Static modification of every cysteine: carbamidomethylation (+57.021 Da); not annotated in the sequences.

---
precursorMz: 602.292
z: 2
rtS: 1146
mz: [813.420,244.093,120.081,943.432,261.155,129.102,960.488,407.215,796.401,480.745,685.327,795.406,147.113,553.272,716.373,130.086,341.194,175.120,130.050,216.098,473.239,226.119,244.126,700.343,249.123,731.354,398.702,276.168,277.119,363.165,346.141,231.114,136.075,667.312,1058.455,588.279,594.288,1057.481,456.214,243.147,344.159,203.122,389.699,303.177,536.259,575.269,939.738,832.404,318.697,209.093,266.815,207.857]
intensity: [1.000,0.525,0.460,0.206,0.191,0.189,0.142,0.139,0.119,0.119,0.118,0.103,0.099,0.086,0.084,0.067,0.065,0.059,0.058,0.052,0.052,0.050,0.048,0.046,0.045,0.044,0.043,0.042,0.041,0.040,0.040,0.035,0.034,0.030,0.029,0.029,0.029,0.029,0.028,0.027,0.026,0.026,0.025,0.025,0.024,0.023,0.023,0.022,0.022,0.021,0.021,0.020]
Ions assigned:
147.11 → y(1) +K
261.16 → y(2) +N
473.24 → y(4) +PD
716.37 → y(6) +SR
813.42 → y(7) +P
407.22 → y(7)++
960.49 → y(8) +F
480.75 → y(8)++
244.09 → b(3) +GGE
731.35 → b(7)
943.43 → b(9) +PD
1057.48 → b(10) +N
129.10 → y(1)-H2O
130.09 → y(1)-NH3
243.15 → y(2)-H2O
244.13 → y(2)-NH3
456.21 → y(4)-NH3
795.41 → y(7)-H2O
796.40 → y(7)-NH3
398.70 → y(7)-NH3++
536.26 → y(9)-H2O++
216.10 → a(3)
249.12 → EF-CO internal
277.12 → EF internal
341.19 → PSR internal
553.27 → PSRPD internal
120.08 → F immonium
Assignment: GGEFPSRPDNK (near certain, 99%)
Explained intensity: 82%
Cleavages seen: 6 of 10

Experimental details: Digestion protease: trypsin. Instrument | Q Exactive HF.